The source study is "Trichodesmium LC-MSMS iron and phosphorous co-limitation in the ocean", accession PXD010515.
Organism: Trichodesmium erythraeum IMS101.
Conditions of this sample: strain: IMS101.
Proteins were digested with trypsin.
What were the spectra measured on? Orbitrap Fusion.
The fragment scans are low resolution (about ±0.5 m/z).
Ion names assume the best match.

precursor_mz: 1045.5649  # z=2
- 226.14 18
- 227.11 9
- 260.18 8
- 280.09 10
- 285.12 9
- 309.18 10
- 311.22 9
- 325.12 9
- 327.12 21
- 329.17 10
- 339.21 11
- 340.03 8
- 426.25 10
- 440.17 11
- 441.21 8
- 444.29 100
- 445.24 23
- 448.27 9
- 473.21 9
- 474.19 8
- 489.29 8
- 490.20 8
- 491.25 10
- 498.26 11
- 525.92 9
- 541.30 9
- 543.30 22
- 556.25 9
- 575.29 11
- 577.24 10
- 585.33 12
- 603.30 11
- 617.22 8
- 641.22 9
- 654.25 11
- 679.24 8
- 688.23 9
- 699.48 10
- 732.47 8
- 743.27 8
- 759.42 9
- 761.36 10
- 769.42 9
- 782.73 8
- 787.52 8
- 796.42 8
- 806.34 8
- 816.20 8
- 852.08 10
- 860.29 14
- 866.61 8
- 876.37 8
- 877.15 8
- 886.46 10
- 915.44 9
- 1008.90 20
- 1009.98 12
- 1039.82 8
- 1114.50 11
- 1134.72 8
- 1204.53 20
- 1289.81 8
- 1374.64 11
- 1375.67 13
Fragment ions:
  260.18 y2 +IK
  444.29 y4 +PS
  543.30 y5 +V
  1204.53 y11
  1374.64 y13 +AV
  876.37 y16^2+ +TYL
  339.21 b3 +LPQ
  440.17 b4 +T
  603.30 b5 +Y
  787.52 b7 +LA
  329.17 y3-H2O
  426.25 y4-H2O
  585.33 b5-H2O
  769.42 b7-H2O
  311.22 a3
  575.29 a5
  759.42 a7
  886.46 y8 or b8
  445.24 y4 isotope
Potential peptides: {"LPQTYLAVNGFEVDVPSIK": "firm, 99%"}
Precursor error: +2.7 ppm; Share of listed intensity explained: 42%; Bond coverage: 9 of 18; Protein: protein O-GlcNAc transferase (Tery_2387, Q112G9); Location: 521-539; Organism: Trichodesmium erythraeum